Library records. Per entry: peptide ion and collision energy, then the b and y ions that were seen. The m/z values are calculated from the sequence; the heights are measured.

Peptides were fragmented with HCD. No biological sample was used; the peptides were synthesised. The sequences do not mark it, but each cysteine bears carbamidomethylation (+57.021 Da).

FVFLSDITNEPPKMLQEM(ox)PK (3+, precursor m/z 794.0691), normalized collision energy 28
1067.532: 999 y18++
937.455: 972 y16++
247.144: 661 b2
993.997: 453 y17++
394.213: 316 b3
1214.627: 255 y10
893.939: 229 y15++
607.817: 182 y10++
779.884: 179 y13++
244.166: 159 y2
836.426: 150 y14++
1117.547: 98 b19++
1117.574: 98 y9
147.113: 56 y1
729.360: 52 y12++
391.201: 50 y3
892.427: 43 y7
1343.670: 42 y11
761.386: 23 y6
520.244: 22 y4
648.302: 21 y5
709.356: 18 b6
1558.760: 17 y13
594.329: 14 b5
507.297: 13 b4

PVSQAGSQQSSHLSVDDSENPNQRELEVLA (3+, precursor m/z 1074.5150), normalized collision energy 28
197.128: 999 b2
1168.632: 538 y10
284.160: 460 b3
203.139: 450 y2
483.256: 419 b5
412.219: 377 b4
597.779: 369 b12++
1460.669: 366 b27++
1513.208: 305 y28++
1027.457: 228 b20++
1282.675: 228 y11
862.398: 227 b17++
654.321: 215 b13++
1370.144: 197 y25++
970.435: 197 b19++
970.459: 197 b10
804.884: 194 b16++
1405.663: 182 y26++
697.837: 174 b14++
1498.750: 163 y13
1613.777: 155 y14
1510.203: 148 b28++
829.478: 133 y7
1914.904: 109 y17
1411.718: 101 y12
1057.491: 98 b11
883.427: 96 b9
1298.118: 93 y23++
540.278: 91 b6
1307.634: 82 b13
1728.803: 80 y15
755.368: 78 b8
747.371: 75 b15++
1339.605: 73 b25++
905.914: 60 b18++
1194.550: 59 b12
627.310: 57 b7
1083.027: 56 y19++
1071.579: 52 y9
957.536: 51 y8
1396.148: 50 b26++
1827.872: 49 y16
1394.666: 49 b14
302.207: 46 y3
1562.743: 43 y29++
1197.034: 38 b23++
1133.004: 35 b22++
1341.634: 35 y24++
584.820: 29 y10++
1723.788: 28 b17
1234.088: 26 y22++
1075.983: 24 b21++
1608.761: 22 b16

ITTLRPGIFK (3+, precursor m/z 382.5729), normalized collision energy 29
516.814: 999 y9++
466.290: 634 y8++
147.113: 354 y1
294.181: 234 y2
739.446: 219 b7
215.139: 110 b2
561.340: 74 y5
415.766: 64 y7++
830.525: 51 y7
717.441: 44 y6
370.227: 38 b7++

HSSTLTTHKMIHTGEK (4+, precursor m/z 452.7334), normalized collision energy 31
434.225: 999 y4
540.785: 792 y9++
413.178: 668 b4
641.832: 599 y11++
591.308: 495 y10++
225.098: 487 b2
526.262: 486 b5
554.607: 399 b15+++
815.408: 393 y7
571.283: 389 y5
147.113: 379 y1
943.503: 375 y8
333.177: 351 y3
472.255: 351 y8++
458.903: 330 b12+++
360.859: 247 y9+++
748.898: 230 y13++
698.374: 215 y12++
684.367: 213 y6
286.145: 201 y5++
394.541: 195 y10+++
497.259: 161 b9++
511.593: 150 b14+++
619.322: 148 b11++
428.224: 145 y11+++
728.357: 144 b7
627.310: 138 b6
562.779: 112 b10++
492.586: 103 b13+++
312.130: 57 b3
314.158: 45 b6++
276.155: 44 y2
528.612: 44 y14+++
433.212: 31 b8++
408.208: 31 y7++

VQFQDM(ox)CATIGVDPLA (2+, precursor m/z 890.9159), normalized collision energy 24
300.192: 999 y3
415.219: 485 y4
1210.523: 214 b10
1481.640: 199 b13
571.309: 195 y6
996.391: 155 b8
1366.613: 117 b12
228.134: 102 b2
1097.439: 101 b9
1267.545: 98 b11
203.139: 86 y2
684.393: 81 y7
785.440: 59 y8

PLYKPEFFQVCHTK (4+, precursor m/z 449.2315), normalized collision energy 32
545.250: 999 y4
644.318: 560 y5
211.144: 516 b2
646.808: 480 y10++
385.219: 447 y3
248.160: 382 y2
438.237: 327 b7++
511.771: 292 b8++
772.377: 228 y6
875.466: 207 b7
1066.514: 181 y8
919.445: 178 y7
147.113: 168 y1
710.856: 135 y11++
374.207: 106 b3
575.800: 92 b9++
322.663: 87 y5++
533.761: 81 y8++
273.129: 79 y4++
1022.535: 78 b8
1292.609: 78 y10
728.398: 61 b6
193.113: 59 y3++
1195.556: 50 y9
460.226: 45 y7++
431.541: 42 y10+++
566.289: 22 y13+++
792.387: 21 y12++

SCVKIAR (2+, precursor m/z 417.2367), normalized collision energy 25
586.404: 999 y5
248.070: 785 b2
487.335: 736 y4
175.119: 685 y1
359.240: 291 y3
373.721: 263 y6++

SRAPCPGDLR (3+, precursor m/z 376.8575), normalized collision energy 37
315.178: 999 b3
288.203: 890 y2
175.119: 734 y1
557.304: 594 y5
244.140: 266 b2
158.092: 225 b3++
460.251: 124 y4
279.156: 116 y5++

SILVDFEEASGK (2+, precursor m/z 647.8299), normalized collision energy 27
882.384: 999 y8
201.123: 735 b2
981.452: 658 y9
1094.536: 633 y10
314.207: 600 b3
767.357: 220 y7
547.772: 121 y10++
620.289: 104 y6
291.166: 83 y3
491.246: 81 y5
413.276: 80 b4
362.203: 74 y4
204.134: 37 y2
528.303: 17 b5
604.314: 11 y11++
147.113: 8 y1
675.371: 4 b6
441.696: 4 y8++
384.182: 2 y7++
933.456: 2 b8